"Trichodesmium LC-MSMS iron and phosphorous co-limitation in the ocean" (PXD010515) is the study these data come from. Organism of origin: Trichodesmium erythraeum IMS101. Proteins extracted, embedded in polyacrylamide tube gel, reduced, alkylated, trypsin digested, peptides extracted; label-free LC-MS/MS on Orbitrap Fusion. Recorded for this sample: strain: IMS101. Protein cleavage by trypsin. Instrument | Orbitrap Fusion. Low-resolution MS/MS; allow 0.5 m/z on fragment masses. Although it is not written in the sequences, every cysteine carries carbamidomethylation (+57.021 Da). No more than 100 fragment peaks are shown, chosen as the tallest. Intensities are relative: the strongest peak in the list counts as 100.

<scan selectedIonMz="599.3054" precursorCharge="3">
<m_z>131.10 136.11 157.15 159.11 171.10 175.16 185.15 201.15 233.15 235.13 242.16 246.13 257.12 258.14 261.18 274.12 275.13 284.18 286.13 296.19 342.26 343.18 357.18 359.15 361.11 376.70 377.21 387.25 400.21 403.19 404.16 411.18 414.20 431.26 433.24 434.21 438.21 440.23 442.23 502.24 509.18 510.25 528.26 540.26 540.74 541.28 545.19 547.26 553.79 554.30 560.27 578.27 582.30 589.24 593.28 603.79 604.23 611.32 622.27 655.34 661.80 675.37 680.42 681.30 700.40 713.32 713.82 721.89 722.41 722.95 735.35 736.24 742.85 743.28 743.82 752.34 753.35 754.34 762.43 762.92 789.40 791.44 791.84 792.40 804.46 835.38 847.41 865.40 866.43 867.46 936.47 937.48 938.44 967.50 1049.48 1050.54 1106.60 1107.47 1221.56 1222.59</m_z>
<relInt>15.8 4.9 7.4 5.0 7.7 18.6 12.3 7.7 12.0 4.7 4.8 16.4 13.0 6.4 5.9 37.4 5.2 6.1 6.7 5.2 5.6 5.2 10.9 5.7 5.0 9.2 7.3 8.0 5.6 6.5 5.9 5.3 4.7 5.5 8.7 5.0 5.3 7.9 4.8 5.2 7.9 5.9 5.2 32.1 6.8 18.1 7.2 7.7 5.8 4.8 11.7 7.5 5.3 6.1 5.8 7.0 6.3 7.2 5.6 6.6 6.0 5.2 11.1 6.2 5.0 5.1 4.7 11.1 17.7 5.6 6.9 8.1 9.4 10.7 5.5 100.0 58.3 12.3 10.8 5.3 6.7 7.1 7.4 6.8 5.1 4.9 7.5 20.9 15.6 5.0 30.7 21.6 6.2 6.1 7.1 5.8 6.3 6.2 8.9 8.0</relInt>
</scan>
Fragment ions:
- y1+ +R, 175.16
- y3+ +ID, 403.19
- y4+ +H, 540.26
- y5+ +D, 655.34
- y6+ +P, 752.34
- y6++, 376.70
- y7+ +L, 865.40
- y7++, 433.24
- y8+ +A, 936.47
- y9+ +L, 1049.48
- y10+ +G, 1106.60
- y10++, 553.79
- y11+ +N(deam), 1221.56
- y11++, 611.32
- y12++ +T, 661.80
- b2+ +LC, 274.12
- b3+ +L, 387.25
- y6-NH3+, 735.35
- y7-H2O+, 847.41
- b2-NH3+, 257.12
- a2+, 246.13
- a3+, 359.15
- y6+ isotope, 753.35
- y8+ isotope, 937.48
- y9+ isotope, 1050.54
- y11+ isotope, 1222.59
Possible sequences:
#1 LCLSTN(deam)GLALPDHIDR (probable)
Elemental formula: C76H126N22O26S; Calculated mass: 1794.8934 Da; Explained intensity: 46%; Bond coverage: 13 of 15; Source protein: FeMo cofactor biosynthesis protein NifB (Tery_4133, Q10X83); Taxon: Trichodesmium erythraeum; Order not shown by the fragments: L1-C2, I14-D15